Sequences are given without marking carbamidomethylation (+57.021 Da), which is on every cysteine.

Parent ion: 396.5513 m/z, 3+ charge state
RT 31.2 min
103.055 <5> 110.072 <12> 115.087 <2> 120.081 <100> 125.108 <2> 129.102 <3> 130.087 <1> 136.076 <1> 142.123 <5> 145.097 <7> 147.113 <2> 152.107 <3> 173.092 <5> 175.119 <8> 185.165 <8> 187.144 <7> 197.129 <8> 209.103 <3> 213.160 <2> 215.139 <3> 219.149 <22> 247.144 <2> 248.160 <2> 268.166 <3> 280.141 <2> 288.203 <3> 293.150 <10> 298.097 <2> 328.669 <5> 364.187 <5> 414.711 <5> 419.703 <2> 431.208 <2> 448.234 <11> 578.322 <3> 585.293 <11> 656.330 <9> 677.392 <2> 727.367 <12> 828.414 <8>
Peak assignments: {"175.119": "y1 +R", "288.203": "y2 +L", "448.234": "y3 +C", "585.293": "y4 +H", "293.150": "y4++", "656.330": "y5 +A", "328.669": "y5++", "727.367": "y6 +A", "364.187": "y6++", "828.414": "y7 +T", "414.711": "y7++", "247.144": "b2 +FV", "431.208": "y3-NH3", "219.149": "a2", "145.097": "int TA-CO", "173.092": "int TA", "185.165": "int VL-CO", "187.144": "int LT-CO", "197.129": "int LT-H2O", "209.103": "int AH", "213.160": "int VL", "215.139": "int LT", "280.141": "int AAH", "298.097": "int HC", "110.072": "imm(H)", "120.081": "imm(F)"}
Putative IDs: {"FVLTAAHCLR": "confident, 99%"}
Molecular formula: C53H86N16O13S; Error: +3.3 ppm; Bonds covered: 8 of 9; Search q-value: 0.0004; Protein: Proteinase 3 (PRTN3, A0A3Q2HN65); Protein positions: 67-76; Order not shown by the fragments: F1-V2

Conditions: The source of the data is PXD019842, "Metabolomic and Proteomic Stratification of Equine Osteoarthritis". The material is from Equus caballus. Proteins were cut into peptides with trypsin. Acquisition instrument: Q Exactive.